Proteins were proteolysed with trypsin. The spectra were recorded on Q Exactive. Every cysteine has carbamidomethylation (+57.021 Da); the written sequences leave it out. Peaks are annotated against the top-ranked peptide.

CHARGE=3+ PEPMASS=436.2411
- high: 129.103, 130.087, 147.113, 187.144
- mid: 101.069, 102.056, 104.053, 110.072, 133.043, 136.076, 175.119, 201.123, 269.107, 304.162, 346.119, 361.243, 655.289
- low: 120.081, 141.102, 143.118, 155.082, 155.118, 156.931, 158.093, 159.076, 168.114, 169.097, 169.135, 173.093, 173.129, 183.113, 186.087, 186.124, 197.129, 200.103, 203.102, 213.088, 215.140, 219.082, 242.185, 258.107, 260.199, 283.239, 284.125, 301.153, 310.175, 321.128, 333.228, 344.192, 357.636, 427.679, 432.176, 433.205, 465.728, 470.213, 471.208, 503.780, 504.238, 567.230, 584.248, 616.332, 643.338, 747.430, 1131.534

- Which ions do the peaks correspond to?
  147.113,y1
260.199,y2
361.243,y3
747.430,y7
503.780,y9 2+
186.124,b2
301.153,b3
129.103,y1-H2O
130.087,y1-NH3
168.114,b2-H2O
169.097,b2-NH3
284.125,b3-NH3
102.056,imm(E)
104.053,imm(M)

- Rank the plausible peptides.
  KGDMKGETVTIK
Reliability: very high